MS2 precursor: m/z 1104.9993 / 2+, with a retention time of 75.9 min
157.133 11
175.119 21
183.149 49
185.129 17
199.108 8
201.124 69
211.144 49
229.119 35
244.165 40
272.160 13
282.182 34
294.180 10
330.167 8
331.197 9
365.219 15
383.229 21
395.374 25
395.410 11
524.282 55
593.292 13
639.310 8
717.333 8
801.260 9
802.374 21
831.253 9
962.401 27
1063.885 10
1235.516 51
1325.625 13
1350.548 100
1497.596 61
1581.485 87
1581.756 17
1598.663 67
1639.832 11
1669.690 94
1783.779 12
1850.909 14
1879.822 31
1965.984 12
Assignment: DITPLATFDC(+57.02)LC(+57.02)YDSYVR 99%
Modified residues: carbamidomethylation on C10 and carbamidomethylation on C12
Matched intensity: 66%
Bond coverage: 11 of 17
Source protein: Groucho-related (A0A3Q0KRU4)
Species: Schistosoma mansoni
Order not fixed by the main ion series: D1-I2, P4-L5, T7-F8, C10-L11, S15-V17
Fragment matches:
m/z 175.119: y1
m/z 524.282: y4
m/z 639.310: y5
m/z 802.374: y6
m/z 962.401: y7
m/z 1235.516: y9
m/z 1350.548: y10
m/z 1598.663: y12
m/z 1669.690: y13
m/z 1879.822: y15
m/z 229.119: b2
m/z 330.167: b3
m/z 201.124: a2
m/z 157.133: int(LA-CO)
m/z 183.149: int(PL-CO)
m/z 185.129: int(LA)
m/z 199.108: int(TP)
m/z 211.144: int(PL)
m/z 282.182: int(PLA)
m/z 383.229: int(TPLA)

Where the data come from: The analysed material came from Schistosoma mansoni. Sample details: material: esophageal fragment; time: adult, 45 days after mouse infection. Peptides were produced with trypsin as the protease.